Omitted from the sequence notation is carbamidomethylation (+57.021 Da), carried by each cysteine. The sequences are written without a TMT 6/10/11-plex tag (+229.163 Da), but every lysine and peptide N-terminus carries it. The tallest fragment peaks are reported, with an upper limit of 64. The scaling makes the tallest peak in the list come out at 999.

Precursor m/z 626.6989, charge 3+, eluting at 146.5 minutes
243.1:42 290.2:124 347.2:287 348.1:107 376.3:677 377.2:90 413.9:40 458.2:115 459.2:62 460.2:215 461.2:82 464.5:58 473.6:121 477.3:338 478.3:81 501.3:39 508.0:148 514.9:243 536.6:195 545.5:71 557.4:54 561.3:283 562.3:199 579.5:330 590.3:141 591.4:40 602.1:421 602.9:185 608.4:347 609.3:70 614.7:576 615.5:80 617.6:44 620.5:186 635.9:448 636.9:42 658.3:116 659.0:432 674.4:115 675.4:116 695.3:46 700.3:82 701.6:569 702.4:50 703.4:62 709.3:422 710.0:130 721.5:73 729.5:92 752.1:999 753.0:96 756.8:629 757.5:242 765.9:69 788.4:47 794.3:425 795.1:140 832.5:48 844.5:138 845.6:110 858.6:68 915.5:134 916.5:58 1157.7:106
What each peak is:
- 376.3: y1
- 477.3: y2
- 608.4: y3
- 721.5: y4
- 557.4: b3
- 658.3: b4
- 729.5: b5
- 915.5: b6
- 458.2: b6^2
- 514.9: b7^2
- 1157.7: b8
- 579.5: b8^2
- 635.9: b9^2
- 701.6: b10^2
- 752.1: b11^2
- 460.2: y2-17
- 590.3: y3-18
- 703.4: y4-18
- 832.5: y5-18
- 710.0: y10-18^2
- 377.2: y1 iso1
- 461.2: y2-17 iso1
- 478.3: y2 iso1
- 609.3: y3 iso1
- 916.5: b6 iso1
Putative peptide: LVDTAWLEIMTK (prob. 99%)
Modifications: only the fixed ones
Chemical formula: C81[13C]8H146N16[15N]2O23S
Cleavages seen: 9 of 11
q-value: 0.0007
Source protein: Tyrosine-protein kinase BAZ1B (BAZ1B, Q9UIG0)
Protein's organism: Homo sapiens
Measured neutral mass: 1877.075 Da
Residues whose order the peaks leave open: L1-D3

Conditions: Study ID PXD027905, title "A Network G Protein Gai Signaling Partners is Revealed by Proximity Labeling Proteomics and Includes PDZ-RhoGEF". The sample under study is from Homo sapiens. The protease used was trypsin. Tandem mass spectra were obtained on Orbitrap Fusion by means of CID fragmentation. The fragment scans are low resolution (about ±0.5 m/z).